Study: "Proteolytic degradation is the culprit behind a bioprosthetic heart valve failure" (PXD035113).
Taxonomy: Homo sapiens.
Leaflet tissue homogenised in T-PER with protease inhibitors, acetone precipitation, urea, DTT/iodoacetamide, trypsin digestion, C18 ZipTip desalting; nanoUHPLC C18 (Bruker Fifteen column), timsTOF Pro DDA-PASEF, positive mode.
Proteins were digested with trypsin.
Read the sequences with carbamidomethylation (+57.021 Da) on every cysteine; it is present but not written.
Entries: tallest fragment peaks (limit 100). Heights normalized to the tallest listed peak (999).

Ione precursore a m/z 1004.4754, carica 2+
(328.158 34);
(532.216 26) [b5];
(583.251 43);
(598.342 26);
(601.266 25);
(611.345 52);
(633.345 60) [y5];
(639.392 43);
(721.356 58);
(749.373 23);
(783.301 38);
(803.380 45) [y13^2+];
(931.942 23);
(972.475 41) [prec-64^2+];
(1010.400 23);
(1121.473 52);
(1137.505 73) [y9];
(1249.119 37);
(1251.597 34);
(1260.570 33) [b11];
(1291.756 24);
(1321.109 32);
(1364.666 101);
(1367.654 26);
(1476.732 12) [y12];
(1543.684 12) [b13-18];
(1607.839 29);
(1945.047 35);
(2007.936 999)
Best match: M[Oxidation]GPTELLIEMEDWKGDK (90%)
PTMs: oxidation on M1
Formula: C87H138N20O30S2
Precursor error: +1.7 ppm
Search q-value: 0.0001
Precursor neutral mass: 2006.936 Da
Residues whose order the peaks leave open: M1-T4, E9-E11, W13-K17